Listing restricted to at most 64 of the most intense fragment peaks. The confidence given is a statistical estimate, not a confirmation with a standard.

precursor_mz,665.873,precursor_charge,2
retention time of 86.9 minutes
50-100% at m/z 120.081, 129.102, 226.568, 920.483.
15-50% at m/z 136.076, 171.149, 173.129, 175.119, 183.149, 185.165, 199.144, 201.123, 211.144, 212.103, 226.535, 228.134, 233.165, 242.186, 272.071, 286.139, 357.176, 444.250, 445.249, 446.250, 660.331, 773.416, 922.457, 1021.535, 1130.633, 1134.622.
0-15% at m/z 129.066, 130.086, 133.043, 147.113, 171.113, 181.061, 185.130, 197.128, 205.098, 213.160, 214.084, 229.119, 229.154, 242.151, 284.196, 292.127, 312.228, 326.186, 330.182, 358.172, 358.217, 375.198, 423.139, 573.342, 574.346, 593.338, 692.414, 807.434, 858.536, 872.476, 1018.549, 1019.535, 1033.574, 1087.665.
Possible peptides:
  SIPIFIGIDEAR | confident
Mods: none | Theoretical neutral mass: 1329.7293 Da | Protein: 3-hydroxyacyl-[acyl-carrier-protein] dehydratase (Ferpe_0890, H9UBV9) | Residues: 93-104 | Species: Fervidobacterium pennivorans | Measured neutral mass: 1329.731 Da | Peptide ends: one end was not made by the enzyme | Stretches of unproven order: S1-I2, G7-D9, E10-A11
Labelled peaks:
120.081: imm(F)
920.483: y8
660.331: y6
173.129: a2
175.119: y1
773.416: y7
201.123: b2
286.139: internal-GID
1033.574: y9
375.198: y3
284.196: internal-IGI
358.172: y3-17

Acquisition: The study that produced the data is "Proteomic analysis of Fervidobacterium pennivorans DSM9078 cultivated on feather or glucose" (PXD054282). The sample was taken from Fervidobacterium pennivorans DSM 9078. Conditions of this sample: strain: DSM 9078; genome: CP003260. Enzymatic digestion was performed using trypsin. Source instrument: Orbitrap Exploris 480.